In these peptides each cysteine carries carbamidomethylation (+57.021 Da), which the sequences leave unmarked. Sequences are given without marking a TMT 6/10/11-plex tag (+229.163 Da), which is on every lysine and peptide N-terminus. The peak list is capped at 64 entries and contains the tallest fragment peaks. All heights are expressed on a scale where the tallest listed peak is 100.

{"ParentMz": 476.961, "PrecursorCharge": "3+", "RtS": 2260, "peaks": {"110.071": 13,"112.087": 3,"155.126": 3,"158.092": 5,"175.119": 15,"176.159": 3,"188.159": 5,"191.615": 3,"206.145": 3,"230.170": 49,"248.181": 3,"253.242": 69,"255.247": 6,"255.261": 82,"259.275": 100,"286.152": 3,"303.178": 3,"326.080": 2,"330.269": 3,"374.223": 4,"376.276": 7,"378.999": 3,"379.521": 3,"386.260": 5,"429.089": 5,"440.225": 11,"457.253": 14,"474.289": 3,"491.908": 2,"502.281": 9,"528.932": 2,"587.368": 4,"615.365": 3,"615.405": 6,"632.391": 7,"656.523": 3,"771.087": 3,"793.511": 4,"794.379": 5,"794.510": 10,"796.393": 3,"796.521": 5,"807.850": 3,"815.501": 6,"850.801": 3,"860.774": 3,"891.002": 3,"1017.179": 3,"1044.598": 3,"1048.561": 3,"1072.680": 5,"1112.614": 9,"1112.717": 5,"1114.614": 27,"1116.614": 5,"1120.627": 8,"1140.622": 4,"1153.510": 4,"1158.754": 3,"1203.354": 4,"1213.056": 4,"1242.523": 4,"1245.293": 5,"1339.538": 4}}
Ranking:
- SGQLKPGQR 90%
Chemical formula: C56[13C]8H111N17[15N]2O17
Calculated monoisotopic mass: 1427.8614 Da
Bonds covered: 6 of 8
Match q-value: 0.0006
Protein match: Msx2-interacting protein (MGAL_10B040561, A0A8B6HMX2)
Position in protein: 560-568
Observed mass: 1427.861 Da
Assignments: 175.119 -> y1 +R | 303.178 -> y2 +Q | 457.253 -> y4 +PG | 374.223 -> b2 +SG | 502.281 -> b3 +Q | 615.365 -> b4 +L | 158.092 -> y1-NH3 | 286.152 -> y2-NH3 | 440.225 -> y4-NH3 | 474.289 -> a3 | 587.368 -> a4 | 112.087 -> Imm-R-NH3 | 230.170 -> tag ion

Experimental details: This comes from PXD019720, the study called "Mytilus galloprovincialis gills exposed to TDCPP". Sample organism: Mytilus galloprovincialis. Sample details: run type: fraction series; material: gills; mixed conditions: control, solvent control (acetone) and TDCPP 10 µg/L at 7 and 28 days; extract: high pH reversed-phase peptide fraction; fraction: fraction 7. enzyme=trypsin. What were the spectra measured on? LTQ Orbitrap Elite.